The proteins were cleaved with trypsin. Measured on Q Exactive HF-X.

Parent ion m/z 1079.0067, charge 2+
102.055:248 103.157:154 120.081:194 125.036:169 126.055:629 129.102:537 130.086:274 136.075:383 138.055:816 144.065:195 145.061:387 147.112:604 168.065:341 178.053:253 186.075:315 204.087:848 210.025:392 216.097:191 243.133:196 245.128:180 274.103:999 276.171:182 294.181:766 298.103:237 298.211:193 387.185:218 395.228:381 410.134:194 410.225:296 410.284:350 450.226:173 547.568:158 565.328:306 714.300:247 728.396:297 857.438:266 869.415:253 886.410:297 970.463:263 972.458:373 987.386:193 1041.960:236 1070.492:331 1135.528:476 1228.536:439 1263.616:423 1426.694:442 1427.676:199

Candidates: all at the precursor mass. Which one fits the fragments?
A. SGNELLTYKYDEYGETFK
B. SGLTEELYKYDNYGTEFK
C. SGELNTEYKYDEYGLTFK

The answer is C.

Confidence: confident
Assigned peaks: [(102.06, "Imm-E"), (120.08, "Imm-F"), (129.10, "y1-H2O"), (130.09, "y1-NH3"), (136.08, "Imm-Y"), (145.06, "b2"), (147.11, "y1"), (216.10, "internal-NT"), (243.13, "internal-EL"), (274.10, "b3"), (276.17, "y2-H2O"), (294.18, "y2"), (387.19, "b4"), (395.23, "y3"), (565.33, "y5"), (714.30, "b7-NH3"), (728.40, "y6"), (857.44, "y7"), (972.46, "y8"), (1070.49, "prec-NH3^2"), (1135.53, "y9"), (1263.62, "y10"), (1426.69, "y11")]